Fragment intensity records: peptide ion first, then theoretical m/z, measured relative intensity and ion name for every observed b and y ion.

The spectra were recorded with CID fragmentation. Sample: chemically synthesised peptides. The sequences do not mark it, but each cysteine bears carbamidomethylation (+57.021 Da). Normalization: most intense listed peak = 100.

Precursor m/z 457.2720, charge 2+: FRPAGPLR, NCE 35
175.119 : 11% <y1>
257.161 : 1% <y5++>
265.148 : 1% <b5++>
288.203 : 7% <y2>
304.177 : 34% <b2>
305.687 : 10% <y6++>
313.674 : 4% <b6++>
370.216 : 2% <b7++>
383.738 : 3% <y7++>
385.256 : 1% <y3>
401.230 : 1% <b3>
442.277 : 6% <y4>
472.267 : 2% <b4>
513.314 : 2% <y5>
529.288 : 5% <b5>
610.367 : 100% <y6>
626.341 : 1% <b6>
739.425 : 21% <b7>
766.468 : 1% <y7>

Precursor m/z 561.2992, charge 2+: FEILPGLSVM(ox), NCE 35
166.053 : 5% <y1>
265.122 : 2% <y2>
277.118 : 4% <b2>
352.154 : 20% <y3>
390.202 : 18% <b3>
465.238 : 2% <y4>
503.286 : 61% <b4>
522.259 : 4% <y5>
600.339 : 1% <b5>
619.312 : 100% <y6>
657.361 : 1% <b6>
732.396 : 4% <y7>
770.445 : 29% <b7>
845.480 : 1% <y8>
857.477 : 2% <b8>
956.545 : 5% <b9>
974.523 : 1% <y9>

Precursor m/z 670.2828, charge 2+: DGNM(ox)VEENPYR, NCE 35
287.099 : 4% <b3>
338.182 : 5% <y2>
404.185 : 1% <y6++>
434.134 : 23% <b4>
435.235 : 95% <y3>
527.237 : 7% <y8++>
533.202 : 24% <b5>
549.278 : 50% <y4>
584.259 : 16% <y9++>
612.769 : 6% <y10++>
662.245 : 21% <b6>
678.321 : 35% <y5>
791.288 : 18% <b7>
807.363 : 100% <y6>
905.331 : 27% <b8>
906.432 : 51% <y7>
1002.383 : 3% <b9>
1053.467 : 9% <y8>
1165.447 : 9% <b10>
1167.510 : 1% <y9>

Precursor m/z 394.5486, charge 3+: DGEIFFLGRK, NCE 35
147.113 : 5% <y1>
152.111 : 1% <y2++>
173.056 : 5% <b2>
180.621 : 1% <y3++>
237.163 : 2% <y4++>
302.098 : 6% <b3>
303.214 : 2% <y2>
310.698 : 12% <y5++>
360.235 : 9% <y3>
384.232 : 73% <y6++>
415.182 : 2% <b4>
440.774 : 100% <y7++>
473.319 : 6% <y4>
505.295 : 31% <y8++>
518.267 : 3% <b9++>
533.806 : 37% <y9++>
562.251 : 3% <b5>
620.388 : 3% <y5>
709.319 : 1% <b6>
767.456 : 1% <y6>
822.403 : 1% <b7>
880.540 : 1% <y7>

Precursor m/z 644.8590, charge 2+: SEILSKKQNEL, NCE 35
217.082 : 32% <b2>
261.145 : 1% <y2>
316.174 : 1% <y5++>
329.692 : 2% <b6++>
330.166 : 47% <b3>
375.187 : 3% <y3>
380.222 : 1% <y6++>
423.738 : 5% <y7++>
443.250 : 10% <b4>
457.769 : 3% <b8++>
480.280 : 32% <y8++>
503.246 : 4% <y4>
514.790 : 8% <b9++>
530.282 : 11% <b5>
536.822 : 100% <y9++>
579.312 : 41% <b10++>
601.343 : 4% <y10++>
631.341 : 25% <y5>
658.377 : 1% <b6>
759.436 : 20% <y6>
786.472 : 9% <b7>
846.468 : 68% <y7>
914.531 : 11% <b8>
959.552 : 43% <y8>
1028.573 : 4% <b9>
1072.636 : 9% <y9>
1201.679 : 1% <y10>

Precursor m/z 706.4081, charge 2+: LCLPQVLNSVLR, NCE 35
274.122 : 18% <b2>
288.203 : 2% <y2>
351.219 : 1% <y6++>
387.206 : 21% <b3>
387.271 : 21% <y3>
464.782 : 1% <y8++>
474.303 : 5% <y4>
484.259 : 1% <b4>
513.309 : 17% <y9++>
569.851 : 27% <y10++>
588.346 : 12% <y5>
612.317 : 2% <b5>
649.866 : 1% <y11++>
701.430 : 10% <y6>
711.386 : 1% <b6>
800.499 : 6% <y7>
824.470 : 7% <b7>
928.557 : 3% <y8>
938.513 : 2% <b8>
1025.545 : 100% <b9>
1025.610 : 100% <y9>
1124.613 : 2% <b10>
1138.694 : 18% <y10>
1237.697 : 2% <b11>
1298.725 : 1% <y11>

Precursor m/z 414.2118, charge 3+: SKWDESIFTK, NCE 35
147.113 : 2% <y1>
198.118 : 9% <y3++>
216.134 : 15% <b2>
248.160 : 6% <y2>
254.660 : 14% <y4++>
259.124 : 3% <b4++>
298.176 : 16% <y5++>
323.645 : 35% <b5++>
362.697 : 1% <y6++>
367.161 : 23% <b6++>
395.229 : 100% <y3>
402.214 : 42% <b3>
420.211 : 1% <y7++>
423.703 : 4% <b7++>
497.237 : 2% <b8++>
508.313 : 31% <y4>
513.251 : 14% <y8++>
517.241 : 8% <b4>
547.761 : 7% <b9++>
577.298 : 4% <y9++>
595.345 : 33% <y5>
646.283 : 16% <b5>
724.388 : 1% <y6>
733.315 : 18% <b6>
839.415 : 1% <y7>
846.399 : 2% <b7>

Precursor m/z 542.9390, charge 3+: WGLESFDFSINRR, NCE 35
166.114 : 1% <y2++>
175.119 : 3% <y1>
223.135 : 1% <y3++>
244.108 : 14% <b2>
279.677 : 2% <y4++>
323.193 : 4% <y5++>
331.220 : 1% <y2>
357.192 : 5% <b3>
396.727 : 29% <y6++>
445.263 : 4% <y3>
454.241 : 34% <y7++>
486.235 : 17% <b4>
527.775 : 100% <y8++>
558.347 : 2% <y4>
571.291 : 78% <y9++>
573.267 : 2% <b5>
635.812 : 49% <y10++>
645.379 : 2% <y5>
692.354 : 47% <y11++>
720.865 : 38% <y12++>
726.849 : 5% <b12++>
792.448 : 1% <y6>
835.362 : 3% <b7>
907.474 : 1% <y7>
982.430 : 1% <b8>
1054.543 : 1% <y8>
1069.463 : 1% <b9>

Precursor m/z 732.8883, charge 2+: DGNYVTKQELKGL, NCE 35
287.099 : 10% <b3>
317.218 : 16% <y3>
344.205 : 1% <y6++>
408.253 : 1% <y7++>
430.302 : 11% <y4>
450.162 : 17% <b4>
508.311 : 1% <y9++>
518.241 : 2% <b9++>
549.230 : 9% <b5>
559.345 : 6% <y5>
574.783 : 2% <b10++>
589.843 : 9% <y10++>
638.830 : 9% <b11++>
646.864 : 6% <y11++>
650.278 : 7% <b6>
667.341 : 33% <b12++>
675.375 : 100% <y12++>
687.404 : 8% <y6>
778.373 : 2% <b7>
815.499 : 14% <y7>
906.432 : 8% <b8>
916.546 : 45% <y8>
1015.615 : 26% <y9>
1035.474 : 29% <b9>
1148.558 : 62% <b10>
1178.678 : 4% <y10>
1276.653 : 1% <b11>
1333.675 : 1% <b12>

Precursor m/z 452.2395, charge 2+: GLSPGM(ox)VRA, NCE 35
171.113 : 6% <b2>
246.156 : 2% <y2>
258.145 : 18% <b3>
275.144 : 1% <y5++>
323.671 : 64% <y6++>
345.224 : 3% <y3>
355.198 : 1% <b4>
367.187 : 100% <y7++>
407.716 : 7% <b8++>
412.219 : 1% <b5>
423.729 : 1% <y8++>
492.260 : 2% <y4>
549.281 : 3% <y5>
559.254 : 1% <b6>
646.334 : 39% <y6>
658.323 : 1% <b7>
733.366 : 11% <y7>
814.424 : 1% <b8>